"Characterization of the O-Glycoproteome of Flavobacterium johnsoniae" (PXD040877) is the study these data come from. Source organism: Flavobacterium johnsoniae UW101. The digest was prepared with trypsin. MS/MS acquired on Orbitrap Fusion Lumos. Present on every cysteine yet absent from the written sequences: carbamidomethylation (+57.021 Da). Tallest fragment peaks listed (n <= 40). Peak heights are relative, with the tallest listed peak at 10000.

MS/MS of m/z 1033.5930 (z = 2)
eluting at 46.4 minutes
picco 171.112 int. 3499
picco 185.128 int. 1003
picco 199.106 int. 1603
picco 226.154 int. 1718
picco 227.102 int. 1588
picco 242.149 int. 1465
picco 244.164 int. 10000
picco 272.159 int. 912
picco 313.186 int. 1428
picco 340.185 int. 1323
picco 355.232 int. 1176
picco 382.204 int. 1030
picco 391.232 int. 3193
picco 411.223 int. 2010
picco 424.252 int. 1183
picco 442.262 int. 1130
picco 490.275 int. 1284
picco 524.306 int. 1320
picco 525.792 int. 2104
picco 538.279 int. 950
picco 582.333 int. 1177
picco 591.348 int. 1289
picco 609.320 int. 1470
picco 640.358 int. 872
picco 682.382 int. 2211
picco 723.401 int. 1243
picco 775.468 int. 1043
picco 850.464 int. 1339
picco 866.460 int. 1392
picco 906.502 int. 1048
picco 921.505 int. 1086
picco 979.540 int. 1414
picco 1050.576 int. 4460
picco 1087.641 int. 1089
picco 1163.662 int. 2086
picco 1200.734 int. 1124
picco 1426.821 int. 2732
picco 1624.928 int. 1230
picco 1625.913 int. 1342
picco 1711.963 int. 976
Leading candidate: [+42.0106]-KLASPTPEIAIQALSIFPK, probability 90%
PTMs: acetylation on the N-terminus; Chemical formula: C97H160N22O27; Calculated mass: 2065.1823 Da; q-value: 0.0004; Taxon: Flavobacterium johnsoniae; Residues whose order the peaks leave open: L2-A3, P5-T6, P7-E8, A13-L14, S15-I16, P18-K19
Marked peaks: 171.112 = b1, 185.128 = internal LA, 199.106 = internal PT, 226.154 = y2-H2O, 227.102 = internal PE, 242.149 = internal IQ, 244.164 = y2, 272.159 = internal LAS, 313.186 = internal AIQ, 340.185 = internal PEI, 355.232 = b3, 391.232 = y3, 411.223 = internal PEIA, 424.252 = b4-H2O, 442.262 = b4, 490.275 = b9++, 524.306 = internal PEIAI, 525.792 = b10++, 582.333 = b11++, 591.348 = y5, 609.320 = internal PTPEIA, 640.358 = b6, 775.468 = y7, 866.460 = b8, 979.540 = b9, 1050.576 = b10, 1087.641 = y10, 1163.662 = b11, 1200.734 = y11, 1426.821 = y13, 1624.928 = y15, 1711.963 = y16